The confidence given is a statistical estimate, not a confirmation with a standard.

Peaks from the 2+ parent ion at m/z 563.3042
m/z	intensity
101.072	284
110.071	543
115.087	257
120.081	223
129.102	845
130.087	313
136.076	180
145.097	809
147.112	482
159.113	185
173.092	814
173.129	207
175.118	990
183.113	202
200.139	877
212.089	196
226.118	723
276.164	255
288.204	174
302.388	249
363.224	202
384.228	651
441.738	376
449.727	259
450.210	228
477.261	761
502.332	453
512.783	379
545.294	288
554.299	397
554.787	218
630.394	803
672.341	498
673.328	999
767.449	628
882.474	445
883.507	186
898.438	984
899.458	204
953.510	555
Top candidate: TAADHQTILR
How sure: 99%
PTMs: none
Calculated monoisotopic mass: 1124.5938 Da
Cleavages seen: 8 of 9
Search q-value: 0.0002
Measured neutral mass: 1124.594 Da
Ions assigned:
m/z 101.072: immonium Q
m/z 110.071: immonium H
m/z 145.097: a2
m/z 173.092: b2
m/z 175.118: y1
m/z 226.118: b3-18
m/z 288.204: y2
m/z 384.228: y6^2
m/z 441.738: y7^2
m/z 477.261: y8^2
m/z 502.332: y4
m/z 512.783: y9^2
m/z 554.299: prec-18^2
m/z 554.787: prec-17^2
m/z 630.394: y5
m/z 767.449: y6
m/z 882.474: y7
m/z 953.510: y8

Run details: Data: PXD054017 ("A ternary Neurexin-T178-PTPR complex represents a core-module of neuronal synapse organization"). Species in the dataset: Mus musculus and Rattus norvegicus. Multi-epitope affinity purifications with many antibodies against synaptic proteins, using solubilized mouse brain membranes, were analysed by label-free MS to map trans-synaptic protein networks; IgG and target-knockout APs serve as negative controls. Knockdown of the tetraspanin T178B in cultured neurons tested its role in the Neurexin-T178-PTPR core module. Sample details: material: brain membrane fraction; treatment: none (input membranes); method: Q Exactive HF-X, HCD top25. For digestion, trypsin was used. The fragmentation method was HCD.